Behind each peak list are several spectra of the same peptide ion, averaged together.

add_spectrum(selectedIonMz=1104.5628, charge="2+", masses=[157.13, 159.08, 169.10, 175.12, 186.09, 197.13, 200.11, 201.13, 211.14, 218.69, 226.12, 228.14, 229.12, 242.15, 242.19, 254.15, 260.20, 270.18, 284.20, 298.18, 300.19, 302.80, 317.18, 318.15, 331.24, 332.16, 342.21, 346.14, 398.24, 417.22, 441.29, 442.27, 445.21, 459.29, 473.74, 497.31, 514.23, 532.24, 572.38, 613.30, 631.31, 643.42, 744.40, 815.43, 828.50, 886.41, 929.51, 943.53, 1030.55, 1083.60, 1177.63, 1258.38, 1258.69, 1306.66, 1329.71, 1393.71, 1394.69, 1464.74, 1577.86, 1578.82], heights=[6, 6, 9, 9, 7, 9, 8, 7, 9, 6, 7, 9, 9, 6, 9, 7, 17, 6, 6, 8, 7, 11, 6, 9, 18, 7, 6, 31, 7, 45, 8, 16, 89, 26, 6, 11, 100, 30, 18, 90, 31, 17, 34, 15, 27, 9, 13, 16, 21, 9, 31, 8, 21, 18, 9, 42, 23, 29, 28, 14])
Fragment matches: y2 +LK = 260.20, y3 +A = 331.24, y4 +Q = 459.29, y5 +L = 572.38, y6 +A = 643.42, y8 +GQ = 828.50, y9 +D = 943.53, y10 +S = 1030.55, y11 +F = 1177.63, y12 +E = 1306.66, y13 +S = 1393.71, y14 +A = 1464.74, y15 +L = 1577.86, b3 +E[Glu->pyro-Glu]AY = 346.14, b4 +V = 445.21, b5 +S = 532.24, b6 +V = 631.31, b7 +L = 744.40, b8 +A = 815.43, y2-H2O = 242.19, y4-H2O = 441.29, y4-NH3 = 442.27, b5-H2O = 514.23, b6-H2O = 613.30, a3 = 318.15, a4 = 417.22, internal AS = 159.08, internal GQ = 186.09, internal QA = 200.11, internal LQ = 242.15, internal VLA = 284.20, internal SVL = 300.19, y13 M+1 = 1394.69
ID: E[Glu->pyro-Glu]AYVSVLASEFSDGQALQALK, high
Formula: C99H154N24O33
Backbone bonds with an ion: 16 of 20
Source protein: Bifunctional aldehyde-alcohol dehydrogenase AdhE (adhE, P0A9Q7)
Residues whose order the peaks leave open: E1-Y3, G14-Q15, L20-K21

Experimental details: Biological source: Escherichia coli. Which fragmentation method? HCD.